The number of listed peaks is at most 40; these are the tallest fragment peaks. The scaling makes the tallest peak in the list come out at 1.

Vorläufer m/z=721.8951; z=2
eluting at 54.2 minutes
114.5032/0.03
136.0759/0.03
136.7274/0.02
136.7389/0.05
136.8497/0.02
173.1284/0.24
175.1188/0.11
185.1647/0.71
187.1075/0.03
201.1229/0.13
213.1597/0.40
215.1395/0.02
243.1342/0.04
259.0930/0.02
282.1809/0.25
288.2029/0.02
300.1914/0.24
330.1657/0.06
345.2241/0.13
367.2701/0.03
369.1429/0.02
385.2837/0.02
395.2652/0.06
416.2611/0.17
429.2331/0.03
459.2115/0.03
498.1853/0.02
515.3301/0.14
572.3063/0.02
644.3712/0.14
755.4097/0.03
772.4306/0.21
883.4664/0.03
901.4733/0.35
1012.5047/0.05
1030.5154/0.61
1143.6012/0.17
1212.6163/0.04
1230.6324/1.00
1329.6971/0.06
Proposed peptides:
1. IVSIEEQEVAGLR, probability 0.99
Theoretical neutral mass: 1441.7777 Da
Explained intensity: 96%
Backbone bonds with an ion: 12 of 12
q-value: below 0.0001
Protein: Transcriptional regulator, CarD family (Pden_1825, A1B328)
Residues: 25-37
Observed mass: 1441.776 Da
Ion assignments:
173.1284,int SI-CO
175.1188,y1
185.1647,a2
187.1075,int VS
201.1229,int SI
213.1597,b2
215.1395,int IE-CO
243.1342,int IE
259.0930,int EE
282.1809,b3-H2O
288.2029,y2
300.1914,b3
330.1657,int SIE
345.2241,y3
395.2652,b4-H2O
416.2611,y4
429.2331,int VSIE
459.2115,int SIEE
515.3301,y5
572.3063,y10²⁺
644.3712,y6
755.4097,y7-NH3
772.4306,y7
883.4664,y8-H2O
901.4733,y8
1012.5047,y9-H2O
1030.5154,y9
1143.6012,y10
1212.6163,y11-H2O
1230.6324,y11
1329.6971,y12

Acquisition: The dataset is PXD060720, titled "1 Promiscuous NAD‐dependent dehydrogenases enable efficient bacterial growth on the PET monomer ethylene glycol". Sample from Paracoccus denitrificans SD1. The protein sample was treated with trypsin for digestion. Spectra from Orbitrap Exploris 480, fragmentation method HCD.